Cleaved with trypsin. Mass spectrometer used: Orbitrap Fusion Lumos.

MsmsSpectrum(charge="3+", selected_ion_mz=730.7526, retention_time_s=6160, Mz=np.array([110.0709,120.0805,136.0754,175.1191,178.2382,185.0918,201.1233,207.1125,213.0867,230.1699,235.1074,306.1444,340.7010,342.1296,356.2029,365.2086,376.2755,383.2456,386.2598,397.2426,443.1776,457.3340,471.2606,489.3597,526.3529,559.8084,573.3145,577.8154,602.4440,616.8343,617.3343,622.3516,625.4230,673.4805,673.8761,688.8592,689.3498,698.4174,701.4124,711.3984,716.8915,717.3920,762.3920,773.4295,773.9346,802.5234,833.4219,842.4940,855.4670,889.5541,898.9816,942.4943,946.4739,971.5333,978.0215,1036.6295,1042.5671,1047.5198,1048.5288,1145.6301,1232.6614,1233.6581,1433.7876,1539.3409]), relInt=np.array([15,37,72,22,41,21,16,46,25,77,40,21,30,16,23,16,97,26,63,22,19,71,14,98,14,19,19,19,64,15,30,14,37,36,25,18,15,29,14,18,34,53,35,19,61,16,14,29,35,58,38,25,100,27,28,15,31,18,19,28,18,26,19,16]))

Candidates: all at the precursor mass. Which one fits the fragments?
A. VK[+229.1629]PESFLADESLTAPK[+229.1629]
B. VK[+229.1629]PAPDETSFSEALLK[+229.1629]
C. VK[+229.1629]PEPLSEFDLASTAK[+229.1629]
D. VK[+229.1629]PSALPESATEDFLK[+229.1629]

The answer is B. The b and y ion matches total 4 for A, 10 for B, 2 for C and 3 for D.

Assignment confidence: 99%
Labelled peaks: y1 = 376.2755, y2 = 489.3597, y3 = 602.4440, y4 = 673.4805, y5 = 802.5234, y6 = 889.5541, y7 = 1036.6295, b2 = 457.3340, b4 = 625.4230, b9(2+) = 577.8154, b15-18(2+) = 898.9816, int(PDE) = 342.1296, int(PDET) = 443.1776, int(K[+229.1629]PA) = 526.3529, immonium F = 120.0805, tag ion = 230.1699